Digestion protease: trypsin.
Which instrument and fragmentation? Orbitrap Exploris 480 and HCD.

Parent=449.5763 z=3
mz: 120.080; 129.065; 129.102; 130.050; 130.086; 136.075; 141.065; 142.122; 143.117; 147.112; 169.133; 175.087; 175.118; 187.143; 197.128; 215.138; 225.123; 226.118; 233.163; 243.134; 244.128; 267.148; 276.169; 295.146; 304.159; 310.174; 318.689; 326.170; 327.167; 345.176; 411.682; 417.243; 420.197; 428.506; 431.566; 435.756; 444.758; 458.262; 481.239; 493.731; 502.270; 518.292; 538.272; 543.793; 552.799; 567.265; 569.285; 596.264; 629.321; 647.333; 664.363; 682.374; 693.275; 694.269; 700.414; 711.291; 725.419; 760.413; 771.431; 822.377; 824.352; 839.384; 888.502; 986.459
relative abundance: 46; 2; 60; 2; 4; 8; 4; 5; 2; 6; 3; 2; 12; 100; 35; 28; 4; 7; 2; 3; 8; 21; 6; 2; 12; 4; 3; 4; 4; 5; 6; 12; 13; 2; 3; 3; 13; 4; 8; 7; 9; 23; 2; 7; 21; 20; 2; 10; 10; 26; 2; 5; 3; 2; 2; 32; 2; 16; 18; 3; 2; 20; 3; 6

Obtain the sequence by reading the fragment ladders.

Charge 3+ and m/z 449.5763 put the neutral mass of the precursor at 1345.707 Da.

y ions: C-terminus first, starting mass water plus a proton (19.018):
y1 175.118: +156.100 = R
y2 304.159: +129.041 = E
y3 417.243: +113.084 = L/I
y4 518.292: +101.049 = T
y5 647.333: +129.041 = E
y6 760.413: +113.080 = L/I
y7 888.502: +128.089 = K
Delta (MH+ - last y): 458.21 = a stretch that the mass alone does not identify

So far the sequence reads <458.21>KLETLER, with masses in place of the unread parts. I and L are not distinguished.

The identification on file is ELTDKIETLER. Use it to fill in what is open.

458.21 = ELTD (calculated 458.201)
Whole peptide: calculated 1345.709 Da, measured 1345.707.

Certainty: 99%
Identified fragments: y1 at 175.118, a2 at 215.138, b2-H2O at 225.123, b2 at 243.134, y2 at 304.159, b3-H2O at 326.170, int(TDK-H2O) at 327.167, int(TDK) at 345.176, y3 at 417.243, y7-H2O(2+) at 435.756, y7(2+) at 444.758, int(LTDK) at 458.262, y8(2+) at 502.270, y4 at 518.292, y9-H2O(2+) at 543.793, y9(2+) at 552.799, b5-H2O at 569.285, y5-H2O at 629.321, y5 at 647.333, b6-H2O at 682.374, y6 at 760.413, y7 at 888.502